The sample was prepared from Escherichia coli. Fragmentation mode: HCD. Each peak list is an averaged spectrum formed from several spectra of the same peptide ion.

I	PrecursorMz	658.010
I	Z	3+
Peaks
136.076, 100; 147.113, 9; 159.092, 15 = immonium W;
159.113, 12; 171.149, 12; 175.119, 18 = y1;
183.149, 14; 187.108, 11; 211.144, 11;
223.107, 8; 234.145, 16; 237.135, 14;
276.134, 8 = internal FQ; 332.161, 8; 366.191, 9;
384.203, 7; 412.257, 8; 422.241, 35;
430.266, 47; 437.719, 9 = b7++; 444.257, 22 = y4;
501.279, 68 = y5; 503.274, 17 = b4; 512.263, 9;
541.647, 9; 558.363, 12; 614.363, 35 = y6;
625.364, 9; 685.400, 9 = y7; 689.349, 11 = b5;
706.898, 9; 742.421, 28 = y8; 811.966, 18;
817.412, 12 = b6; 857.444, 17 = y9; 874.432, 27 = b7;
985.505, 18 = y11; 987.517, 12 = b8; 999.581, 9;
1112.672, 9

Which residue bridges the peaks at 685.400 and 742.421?
Observed 57.021, residue mass 57.021, matched to glycine (G).

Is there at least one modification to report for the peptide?
No modification to report.

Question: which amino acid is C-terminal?
R, that is, arginine.

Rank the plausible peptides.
{"RFQAWQGLGADGAIGPATR": "firm"}

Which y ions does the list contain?
y1, y4, y5, y6, y7, y8, y9 and y11.

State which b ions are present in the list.
b4, b5, b6, b7 and b8.

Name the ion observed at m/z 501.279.
The peak at m/z 501.279 belongs to y5, i.e. the last 5 residues (GPATR), charge 1+.

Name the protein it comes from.
Probable L,D-transpeptidase YcbB (ycbB, P22525), residues 327 to 345.